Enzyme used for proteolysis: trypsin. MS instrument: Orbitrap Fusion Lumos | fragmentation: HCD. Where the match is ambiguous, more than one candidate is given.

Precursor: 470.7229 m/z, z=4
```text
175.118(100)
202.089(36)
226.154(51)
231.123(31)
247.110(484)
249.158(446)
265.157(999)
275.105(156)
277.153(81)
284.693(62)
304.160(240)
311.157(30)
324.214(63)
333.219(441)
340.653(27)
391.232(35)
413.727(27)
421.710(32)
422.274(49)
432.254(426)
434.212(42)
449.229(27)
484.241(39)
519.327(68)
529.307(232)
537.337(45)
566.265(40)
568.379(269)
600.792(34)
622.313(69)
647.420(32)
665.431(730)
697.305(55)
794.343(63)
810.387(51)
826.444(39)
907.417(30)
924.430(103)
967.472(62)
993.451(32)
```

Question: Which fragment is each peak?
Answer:
175.118 y1
304.160 y2
432.254 y3
529.307 y4
265.157 y4++
340.653 y5++
794.343 y7
277.153 b2
421.710 b7++
600.792 b11++
249.158 a2
226.154 internal-PK

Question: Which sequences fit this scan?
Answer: YIADKHNMLGGC(triox)PKER
Confidence: fairly confident

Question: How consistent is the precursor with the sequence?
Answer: The error is -4.9 ppm relative to the theoretical m/z of 470.7252.

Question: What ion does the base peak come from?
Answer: m/z 265.157 is assigned as y4++, that is, the last 4 residues (PKER), charge 2+.

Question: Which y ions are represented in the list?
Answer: y1, y2, y3, y4, y5 and y7.

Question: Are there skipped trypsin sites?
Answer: The sequence shows 2: after K5 and K14.